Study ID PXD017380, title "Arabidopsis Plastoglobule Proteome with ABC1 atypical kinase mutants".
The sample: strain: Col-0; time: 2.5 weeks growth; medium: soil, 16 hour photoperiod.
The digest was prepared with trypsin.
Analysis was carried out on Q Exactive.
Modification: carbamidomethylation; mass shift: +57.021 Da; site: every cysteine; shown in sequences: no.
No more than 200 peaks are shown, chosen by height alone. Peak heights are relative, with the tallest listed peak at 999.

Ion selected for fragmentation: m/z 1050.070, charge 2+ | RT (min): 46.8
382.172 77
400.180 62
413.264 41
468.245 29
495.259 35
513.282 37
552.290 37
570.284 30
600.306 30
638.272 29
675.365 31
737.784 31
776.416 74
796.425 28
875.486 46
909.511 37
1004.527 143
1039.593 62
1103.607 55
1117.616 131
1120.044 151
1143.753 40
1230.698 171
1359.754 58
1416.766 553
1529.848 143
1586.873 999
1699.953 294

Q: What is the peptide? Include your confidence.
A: EQAAIGLGELIEVTSEQALK, probability 0.99

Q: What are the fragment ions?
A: y15 = 1586.873 | y13 = 1416.766 | y16 = 1699.953 | y11 = 1230.698 | y14 = 1529.848 | y9 = 1004.527 | y10 = 1117.616 | b4-H2O = 382.172 | y7 = 776.416 | b4 = 400.180 | y12 = 1359.754 | y8 = 875.486 | b5-H2O = 495.259 | y6 = 675.365 | b6 = 570.284